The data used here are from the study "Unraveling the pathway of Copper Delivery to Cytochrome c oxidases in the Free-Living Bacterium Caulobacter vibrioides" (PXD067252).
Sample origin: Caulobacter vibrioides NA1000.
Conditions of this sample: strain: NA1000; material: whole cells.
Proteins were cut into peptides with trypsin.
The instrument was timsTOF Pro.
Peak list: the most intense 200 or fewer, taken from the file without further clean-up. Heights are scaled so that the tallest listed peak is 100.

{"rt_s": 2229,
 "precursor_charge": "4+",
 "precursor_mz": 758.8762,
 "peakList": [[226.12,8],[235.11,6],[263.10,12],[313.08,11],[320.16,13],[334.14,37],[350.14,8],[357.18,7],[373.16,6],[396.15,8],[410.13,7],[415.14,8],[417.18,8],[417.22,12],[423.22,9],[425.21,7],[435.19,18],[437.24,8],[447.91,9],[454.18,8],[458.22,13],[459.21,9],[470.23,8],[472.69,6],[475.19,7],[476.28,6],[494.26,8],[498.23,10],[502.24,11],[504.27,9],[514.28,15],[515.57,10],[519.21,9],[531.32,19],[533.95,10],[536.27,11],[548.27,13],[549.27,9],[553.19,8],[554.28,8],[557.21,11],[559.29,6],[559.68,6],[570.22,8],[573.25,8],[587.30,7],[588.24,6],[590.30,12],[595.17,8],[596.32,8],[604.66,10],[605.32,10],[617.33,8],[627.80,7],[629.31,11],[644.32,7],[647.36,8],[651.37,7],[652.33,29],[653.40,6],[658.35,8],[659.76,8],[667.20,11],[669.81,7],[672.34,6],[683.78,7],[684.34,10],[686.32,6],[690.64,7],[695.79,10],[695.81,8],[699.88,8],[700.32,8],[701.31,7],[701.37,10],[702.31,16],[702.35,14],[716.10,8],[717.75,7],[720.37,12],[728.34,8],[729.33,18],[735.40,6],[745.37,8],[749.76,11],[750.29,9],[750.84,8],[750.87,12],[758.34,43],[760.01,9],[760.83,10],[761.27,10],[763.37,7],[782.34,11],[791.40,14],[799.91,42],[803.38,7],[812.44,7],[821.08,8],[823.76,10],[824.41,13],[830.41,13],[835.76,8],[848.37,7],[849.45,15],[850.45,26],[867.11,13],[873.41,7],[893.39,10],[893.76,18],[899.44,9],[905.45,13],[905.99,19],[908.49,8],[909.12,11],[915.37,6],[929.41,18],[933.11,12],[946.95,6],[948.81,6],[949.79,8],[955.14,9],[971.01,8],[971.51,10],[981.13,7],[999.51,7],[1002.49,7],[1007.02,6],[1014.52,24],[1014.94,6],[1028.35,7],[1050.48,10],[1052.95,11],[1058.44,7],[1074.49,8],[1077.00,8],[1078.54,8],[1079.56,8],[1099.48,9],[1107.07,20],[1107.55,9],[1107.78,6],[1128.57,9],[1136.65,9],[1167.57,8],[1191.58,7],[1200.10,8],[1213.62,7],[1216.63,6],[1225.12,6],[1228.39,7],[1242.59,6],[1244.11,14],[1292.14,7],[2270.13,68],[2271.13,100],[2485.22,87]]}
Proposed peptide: TAFDLSQGGESELVEAGKGEYYAVKVER (prob. 90%)
Modified residues: none
Monoisotopic mass: 3031.4775 Da
Precursor error: -0.6 ppm
Explained intensity: 32%
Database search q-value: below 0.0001
Species: Caulobacter vibrioides
Neutral mass: 3031.476 Da
Fragment annotation: 320.16 [b3], 334.14 [internal AFD], 350.14 [internal GEY], 357.18 [internal VEAG], 417.18 [b4-H2O], 435.19 [b4], 447.91 [y11³⁺], 459.21 [internal ESEL], 514.28 [y8²⁺], 531.32 [y4], 548.27 [b5], 549.27 [b5 iso1], 699.88 [y12²⁺], 735.40 [y13²⁺], 763.37 [b7], 791.40 [y14-NH3²⁺], 799.91 [y14²⁺], 849.45 [y15²⁺], 905.99 [y16²⁺], 1078.54 [y19²⁺], 1107.07 [y20²⁺], 1213.62 [y10], 1242.59 [b24-H2O²⁺], 2270.13 [y21], 2271.13 [y21 iso1], 2485.22 [y23]